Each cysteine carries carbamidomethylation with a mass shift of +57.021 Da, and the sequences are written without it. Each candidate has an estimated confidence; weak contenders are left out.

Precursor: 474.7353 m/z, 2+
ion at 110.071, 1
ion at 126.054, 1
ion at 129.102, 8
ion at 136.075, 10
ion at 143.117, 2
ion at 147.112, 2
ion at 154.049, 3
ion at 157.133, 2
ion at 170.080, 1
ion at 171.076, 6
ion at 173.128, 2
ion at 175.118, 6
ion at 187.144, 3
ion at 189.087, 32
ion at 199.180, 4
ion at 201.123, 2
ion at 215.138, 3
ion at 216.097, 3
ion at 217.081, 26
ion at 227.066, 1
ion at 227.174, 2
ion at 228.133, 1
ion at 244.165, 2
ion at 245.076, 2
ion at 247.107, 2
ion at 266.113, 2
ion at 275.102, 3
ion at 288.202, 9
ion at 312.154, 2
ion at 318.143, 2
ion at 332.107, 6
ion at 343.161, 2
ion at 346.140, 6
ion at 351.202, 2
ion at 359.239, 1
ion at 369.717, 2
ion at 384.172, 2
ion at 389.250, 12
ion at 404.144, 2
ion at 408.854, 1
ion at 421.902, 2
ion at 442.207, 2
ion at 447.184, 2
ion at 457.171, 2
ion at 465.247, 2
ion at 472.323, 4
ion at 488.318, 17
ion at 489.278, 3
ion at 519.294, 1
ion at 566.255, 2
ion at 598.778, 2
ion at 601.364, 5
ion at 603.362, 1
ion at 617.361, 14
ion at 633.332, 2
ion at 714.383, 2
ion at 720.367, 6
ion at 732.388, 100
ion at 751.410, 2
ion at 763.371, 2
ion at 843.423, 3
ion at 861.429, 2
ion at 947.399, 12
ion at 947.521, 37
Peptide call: SEDEVTLR (99%)
Share of listed intensity explained: 60%
Cleavages seen: 7 of 7
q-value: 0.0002
Source protein: H-2 class I histocompatibility antigen, D-37 alpha chain (H2-T23, P06339)
Measured neutral mass: 947.456 Da
Stretches of unproven order: none
Fragment ions: 732.388 y6 | 189.087 a2 | 217.081 b2 | 488.318 y4 | 617.361 y5 | 389.250 y3 | 288.202 y2 | 175.118 y1 | 332.107 b3 | 187.144 internal TL-CO | 215.138 internal TL | 843.423 y7-H2O | 245.076 internal ED | 714.383 y6-H2O | 861.429 y7 | 201.123 internal VT | 173.128 internal VT-CO | 227.066 internal ED-H2O

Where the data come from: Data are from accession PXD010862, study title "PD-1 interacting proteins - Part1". Source organism: Mus musculus. Recorded for this sample: material: CD4+ effector T cells; extract: Strep-Tactin affinity purification of PD-1 complexes. The digesting enzyme was trypsin. The experiment used Orbitrap Fusion Lumos as its mass spectrometer. Note that fragments of known charge are reported as if singly charged.